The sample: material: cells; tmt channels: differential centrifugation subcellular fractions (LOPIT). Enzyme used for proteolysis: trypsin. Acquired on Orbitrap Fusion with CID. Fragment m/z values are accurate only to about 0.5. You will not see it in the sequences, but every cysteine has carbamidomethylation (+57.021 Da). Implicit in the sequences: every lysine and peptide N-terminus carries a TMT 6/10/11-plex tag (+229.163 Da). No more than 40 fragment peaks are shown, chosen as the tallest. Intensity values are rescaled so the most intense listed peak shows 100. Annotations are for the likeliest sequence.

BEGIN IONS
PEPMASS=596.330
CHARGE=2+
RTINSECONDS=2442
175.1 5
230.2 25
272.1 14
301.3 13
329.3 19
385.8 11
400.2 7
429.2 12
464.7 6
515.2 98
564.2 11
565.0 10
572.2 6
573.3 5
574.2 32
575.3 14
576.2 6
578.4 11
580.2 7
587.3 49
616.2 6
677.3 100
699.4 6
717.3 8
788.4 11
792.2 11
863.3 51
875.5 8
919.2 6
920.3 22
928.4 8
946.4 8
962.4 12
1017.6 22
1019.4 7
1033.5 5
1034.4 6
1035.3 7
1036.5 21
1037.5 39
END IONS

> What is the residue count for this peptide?
Residues: 10.

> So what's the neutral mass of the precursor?
Computed: 1190.645 Da. Method: (m/z − 1.00728) × 2.

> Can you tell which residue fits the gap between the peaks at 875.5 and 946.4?
It works out to 70.9, which fits alanine (A) (residue mass 71.0).

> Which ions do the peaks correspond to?
175.1 -> y1 +R, 677.3 -> y7, 792.2 -> y8 +D, 863.3 -> y9 +A, 329.3 -> b1 +V, 400.2 -> b2 +A, 515.2 -> b3 +D, 616.2 -> b4 +T, 717.3 -> b5 +T, 788.4 -> b6 +A, 875.5 -> b7 +S, 946.4 -> b8 +A, 1017.6 -> b9 +A, 699.4 -> b5-18, 928.4 -> b8-18, 301.3 -> a1, 587.3 -> precursor-18^2

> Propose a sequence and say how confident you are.
#1 VADTTASAAR [0.99]

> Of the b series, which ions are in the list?
b1, b2, b3, b4, b5, b6, b7, b8 and b9.

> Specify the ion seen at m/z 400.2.
Ion: b2. m/z: 400.2. Corresponds to the first 2 residues (VA), charge 1+.

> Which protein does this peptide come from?
Nucleolar protein 10 (PAPYR_9278, A0ABQ8UDI8), residues 726 to 735.

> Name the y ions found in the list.
y1, y7, y8 and y9.